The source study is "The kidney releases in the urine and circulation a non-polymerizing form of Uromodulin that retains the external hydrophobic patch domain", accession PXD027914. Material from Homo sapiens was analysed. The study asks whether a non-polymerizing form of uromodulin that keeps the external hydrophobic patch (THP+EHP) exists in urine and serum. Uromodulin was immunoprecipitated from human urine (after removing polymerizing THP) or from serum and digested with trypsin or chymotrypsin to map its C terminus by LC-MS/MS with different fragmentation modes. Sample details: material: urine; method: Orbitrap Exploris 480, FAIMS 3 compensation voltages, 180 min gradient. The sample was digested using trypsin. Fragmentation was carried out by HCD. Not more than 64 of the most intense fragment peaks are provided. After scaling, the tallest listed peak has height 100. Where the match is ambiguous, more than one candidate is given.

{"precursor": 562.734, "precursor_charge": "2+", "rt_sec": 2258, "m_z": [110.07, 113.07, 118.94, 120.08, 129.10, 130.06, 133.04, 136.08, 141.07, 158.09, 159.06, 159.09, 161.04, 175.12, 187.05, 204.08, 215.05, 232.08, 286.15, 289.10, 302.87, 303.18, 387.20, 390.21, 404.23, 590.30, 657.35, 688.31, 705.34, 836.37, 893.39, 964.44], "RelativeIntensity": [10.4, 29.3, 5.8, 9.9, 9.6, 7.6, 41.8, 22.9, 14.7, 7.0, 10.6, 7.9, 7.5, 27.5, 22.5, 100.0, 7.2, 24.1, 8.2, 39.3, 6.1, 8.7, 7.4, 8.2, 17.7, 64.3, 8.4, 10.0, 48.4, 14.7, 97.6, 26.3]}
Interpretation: C(cam)AGMDWTGAR
Assignment confidence: 99%
Other candidates: none
Molecular formula: C45H69N15O15S2; Intensity explained: 75%; Protein: Resistin (RETN, Q9HD89); Location: 93-102; Organism: Homo sapiens; Measured neutral mass: 1123.453 Da; Termini: one end was not made by the enzyme; Residues the ladder does not order: G8-A9
Identified fragments: a1 133.04, y1-NH3 158.09, imm(W) 159.09, y1 175.12, a2 204.08, b2 232.08, y3-NH3 286.15, b3 289.10, y3 303.18, y4-NH3 387.20, y4 404.23, y5 590.30, y6-NH3 688.31, y6 705.34, y7 836.37, y8 893.39, y9 964.44